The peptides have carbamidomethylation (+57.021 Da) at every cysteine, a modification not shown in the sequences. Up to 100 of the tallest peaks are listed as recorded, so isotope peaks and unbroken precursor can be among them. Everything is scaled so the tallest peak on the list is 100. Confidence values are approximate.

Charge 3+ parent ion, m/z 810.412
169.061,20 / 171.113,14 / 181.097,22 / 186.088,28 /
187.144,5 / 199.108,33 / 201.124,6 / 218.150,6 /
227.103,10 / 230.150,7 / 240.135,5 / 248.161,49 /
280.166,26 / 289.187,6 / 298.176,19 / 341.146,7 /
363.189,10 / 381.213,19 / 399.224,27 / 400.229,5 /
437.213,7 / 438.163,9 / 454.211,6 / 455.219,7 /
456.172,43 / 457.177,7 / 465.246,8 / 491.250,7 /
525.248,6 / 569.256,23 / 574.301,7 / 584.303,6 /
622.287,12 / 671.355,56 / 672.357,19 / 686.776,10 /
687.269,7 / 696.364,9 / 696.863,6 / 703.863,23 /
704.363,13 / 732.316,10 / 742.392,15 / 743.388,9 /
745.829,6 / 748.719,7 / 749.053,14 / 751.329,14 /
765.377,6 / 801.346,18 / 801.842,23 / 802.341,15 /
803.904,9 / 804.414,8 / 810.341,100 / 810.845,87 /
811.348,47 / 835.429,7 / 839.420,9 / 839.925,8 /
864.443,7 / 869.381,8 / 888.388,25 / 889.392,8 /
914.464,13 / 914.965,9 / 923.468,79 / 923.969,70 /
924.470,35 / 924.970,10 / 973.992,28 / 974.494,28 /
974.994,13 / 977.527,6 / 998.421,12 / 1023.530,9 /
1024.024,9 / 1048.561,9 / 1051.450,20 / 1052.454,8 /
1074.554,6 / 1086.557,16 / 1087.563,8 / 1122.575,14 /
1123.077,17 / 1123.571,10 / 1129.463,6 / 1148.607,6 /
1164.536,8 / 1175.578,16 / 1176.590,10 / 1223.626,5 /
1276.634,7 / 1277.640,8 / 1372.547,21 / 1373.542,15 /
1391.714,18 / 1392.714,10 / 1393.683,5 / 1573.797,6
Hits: {"GQPTVTPAAGGTPAHGTSVAPPGMAAK": 0.99}
Mods: none
Chemical formula: C104H169N31O34S
Calculated monoisotopic mass: 2428.2169 Da
Protein: Uncharacterized protein (MXAN_0371, Q1DFC8)
Residues: 232-258
Protein's organism: Myxococcus xanthus
Neutral mass: 2428.214 Da
Peak labels: 169.061 b2-NH3, 186.088 b2, 201.124 y2-NH3, 218.150 y2, 240.135 internal PAA, 280.166 internal PTV-H2O, 289.187 y3, 298.176 internal PTV, 363.189 y8-NH3²⁺, 399.224 internal PTVT, 400.229 internal PTVT+i, 454.211 internal PPGMA, 465.246 b5-H2O, 525.248 internal PPGMAA, 574.301 y6, 584.303 b6, 671.355 y7, 672.357 y7+i, 696.364 y15²⁺, 696.863 y15²⁺+i, 742.392 y8, 748.719 y25³⁺, 749.053 y25³⁺+i, 803.904 y18²⁺, 835.429 b19-H2O²⁺, 839.420 y19²⁺, 839.925 y19²⁺+i, 914.464 y21-H2O²⁺, 914.965 y21-H2O²⁺+i, 923.468 y21²⁺, 923.969 y21²⁺+i, 924.470 y21²⁺+2i, 924.970 y21²⁺+3i, 973.992 y22²⁺, 974.494 y22²⁺+i, 974.994 y22²⁺+2i, 1023.530 y23²⁺, 1024.024 y23²⁺+i, 1086.557 y12, 1087.563 y12+i, 1122.575 y25²⁺, 1123.077 y25²⁺+i, 1123.571 y25²⁺+2i, 1223.626 y13, 1276.634 y14-H2O, 1277.640 y14-NH3, 1391.714 y15, 1392.714 y15+i
Probably co-isolated: VGASASVAIVSGQTSSAK, 2+, precursor 810.43. Ions: 765.377 y8, 864.443 y9, 977.527 y10, 1048.561 y11

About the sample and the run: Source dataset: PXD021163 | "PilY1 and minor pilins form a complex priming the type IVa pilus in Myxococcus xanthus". This sample is of Myxococcus xanthus DK 1622 origin. Conditions of this sample: strain: DK1622 derivative. The sample was digested using trypsin. Analysis was carried out on Q Exactive.